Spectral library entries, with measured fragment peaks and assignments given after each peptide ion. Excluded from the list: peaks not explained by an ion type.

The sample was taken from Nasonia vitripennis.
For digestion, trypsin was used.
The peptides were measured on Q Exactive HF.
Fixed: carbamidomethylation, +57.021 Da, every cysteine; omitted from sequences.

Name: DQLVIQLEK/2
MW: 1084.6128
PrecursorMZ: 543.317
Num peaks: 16
84.045 126 immonium E-H2O
84.081 169 immonium K-NH3
86.097 999 immonium L/I
101.071 107 immonium Q
102.055 98 immonium E
129.102 300 y1-H2O
130.087 116 y1-NH3
147.113 247 y1
226.082 79 b2-H2O
227.066 86 b2-NH3
244.093 411 b2
357.175 97 b3
389.241 67 y3
630.394 195 y5
729.448 168 y6
842.526 210 y7
Chance of being right: 90%

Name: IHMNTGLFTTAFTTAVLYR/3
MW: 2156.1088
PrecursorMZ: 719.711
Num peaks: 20
175.120 189 y1
221.128 331 internal FT-CO
231.112 130 internal FT-H2O
249.123 248 internal FT
251.149 258 b2
338.181 178 y2
451.266 221 y3
549.772 139 b10-H2O++
621.371 475 y5
654.299 242 b6
722.418 665 y6
767.384 746 b7
823.466 882 y7
914.455 279 b8
952.520 129 y8-H2O
970.534 999 y8
997.494 140 b9-H2O
1041.570 381 y9
1142.615 202 y10
1187.588 151 b11
Chance of being right: 99%

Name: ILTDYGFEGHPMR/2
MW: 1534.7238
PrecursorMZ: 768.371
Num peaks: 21
110.072 346 immonium H
120.081 326 immonium F
136.075 569 immonium Y
175.119 409 y1
199.180 999 a2
215.139 155 internal LT
217.083 135 internal TD
227.175 625 b2
403.211 699 y3
540.276 132 y4
547.245 243 y9++
597.292 475 y5
655.283 311 y11++
711.821 123 y12++
726.333 340 y6
759.356 154 parent-H2O++
873.397 262 y7
930.423 929 y8
1093.484 500 y9
1208.511 357 y10
1309.563 720 y11
Chance of being right: 99%

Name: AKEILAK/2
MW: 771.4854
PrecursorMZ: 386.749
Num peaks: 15
84.081 660 immonium K-NH3
86.097 238 immonium L/I
101.108 64 immonium K
129.102 999 y1-H2O
130.086 72 y1-NH3
147.112 124 y1
183.112 28 b2-NH3
200.139 73 b2
218.150 75 y2
331.234 42 y3
342.718 28 y6-NH3++
351.231 57 y6++
444.317 32 y4
555.349 35 b5
573.360 124 y5
Chance of being right: 90%

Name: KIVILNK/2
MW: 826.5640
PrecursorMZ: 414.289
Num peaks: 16
72.081 142 immonium V
84.081 657 immonium K-NH3
86.097 702 immonium L/I
87.056 44 immonium N
101.108 28 a1
129.102 999 y1-H2O
130.087 128 y1-NH3
147.113 186 y1
225.160 27 b2-NH3
244.129 27 y2-NH3
244.166 26 y4++
261.156 103 y2
374.241 80 y3
405.775 101 parent-NH3++
487.323 50 y4
586.392 112 y5
Chance of being right: 98%